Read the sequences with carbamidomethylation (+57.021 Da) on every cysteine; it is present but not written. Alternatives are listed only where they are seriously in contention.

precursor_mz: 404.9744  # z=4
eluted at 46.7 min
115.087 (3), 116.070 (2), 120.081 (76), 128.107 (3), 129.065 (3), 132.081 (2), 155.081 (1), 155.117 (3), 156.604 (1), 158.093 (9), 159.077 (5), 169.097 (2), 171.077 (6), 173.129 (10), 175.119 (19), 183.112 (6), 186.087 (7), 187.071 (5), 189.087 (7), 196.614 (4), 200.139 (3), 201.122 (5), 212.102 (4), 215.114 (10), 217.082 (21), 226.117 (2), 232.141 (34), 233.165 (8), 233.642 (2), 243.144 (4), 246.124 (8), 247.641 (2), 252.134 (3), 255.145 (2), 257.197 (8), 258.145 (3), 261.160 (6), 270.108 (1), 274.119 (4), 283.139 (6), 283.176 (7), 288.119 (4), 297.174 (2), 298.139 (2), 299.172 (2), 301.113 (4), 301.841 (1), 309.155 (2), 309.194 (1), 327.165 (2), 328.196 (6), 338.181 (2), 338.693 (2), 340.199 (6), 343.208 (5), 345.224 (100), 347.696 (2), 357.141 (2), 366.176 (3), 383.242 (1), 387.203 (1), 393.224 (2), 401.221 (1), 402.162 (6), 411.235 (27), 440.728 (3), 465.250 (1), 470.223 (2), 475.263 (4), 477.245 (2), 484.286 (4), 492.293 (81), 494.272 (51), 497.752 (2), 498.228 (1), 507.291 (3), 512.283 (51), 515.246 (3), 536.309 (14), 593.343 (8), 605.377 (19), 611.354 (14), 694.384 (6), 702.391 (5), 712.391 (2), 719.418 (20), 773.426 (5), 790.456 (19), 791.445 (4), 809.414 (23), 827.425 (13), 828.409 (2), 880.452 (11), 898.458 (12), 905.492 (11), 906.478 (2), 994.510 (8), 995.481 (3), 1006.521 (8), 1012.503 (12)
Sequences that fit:
* KGGPATVTDANLFLGR | 0.99
PTMs: none | Elemental formula: C71H117N21O22 | Precursor error: +0.2 ppm | Matched intensity: 86% | Bond coverage: 13 of 15 | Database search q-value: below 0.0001 | Protein match: 5-oxoprolinase (SMACR_03136, A0A8S8ZXX1) | Organism: Sordaria macrospora | Precursor neutral mass: 1615.868 Da | Order taken from the database: K1-G3
Interpreted peaks:
* 345.22 = y3+
* 492.29 = y4+
* 120.08 = F immonium
* 512.28 = b6+
* 494.27 = b6-H2O+
* 232.14 = y2+
* 411.24 = b5+
* 809.41 = b9-H2O+
* 217.08 = TD internal
* 719.42 = y6+
* 605.38 = y5+
* 790.46 = y7+
* 175.12 = y1+
* 611.35 = b7+
* 827.43 = b9+
* 898.46 = b10+
* 1012.50 = b11+
* 880.45 = b10-H2O+
* 905.49 = y8+
* 215.11 = y2-NH3+
* 173.13 = TV-CO internal
* 158.09 = y1-NH3+
* 233.17 = LF-CO internal
* 593.34 = b7-H2O+
* 1006.52 = y9+
* 189.09 = TD-CO internal
* 186.09 = AN internal
* 283.14 = GGPA internal
* 328.20 = y3-NH3+
* 183.11 = TV-H2O internal
* 402.16 = TDAN internal
* 340.20 = b4+
* 694.38 = b8-H2O+
* 261.16 = LF internal
* 702.39 = y6-NH3+
* 201.12 = TV internal
* 159.08 = DA-CO internal
* 773.43 = y7-NH3+
* 187.07 = DA internal
* 243.14 = b3+
* 301.11 = DAN internal
* 212.10 = GGP internal
* 288.12 = TDA internal
* 475.26 = y4-NH3+
* 484.29 = a6+
* 440.73 = b10-H2O++
* 995.48 = b11-NH3+
* 247.64 = b6-H2O++
* 327.17 = GPAT internal
* 712.39 = b8+
* 347.70 = b8-H2O++
* 393.22 = b5-H2O+
* 299.17 = ANL internal
* 297.17 = b7-H2O++
* 497.75 = b11-H2O++
* 226.12 = b3-NH3+
* 169.10 = b2-NH3+
* 383.24 = a5+
* 155.08 = GP internal
* 270.11 = TDA-H2O internal

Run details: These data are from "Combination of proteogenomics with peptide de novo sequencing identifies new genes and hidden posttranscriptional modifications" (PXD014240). The sample analysed here came from Sordaria macrospora. Recorded for this sample: strain: R19027 (wild type); genotype: wild type; genome: PRJNA391581; material: mycelium; time: 7 days; medium: BMM liquid medium; method: trypsin digestion, pH 8. The protease used was trypsin.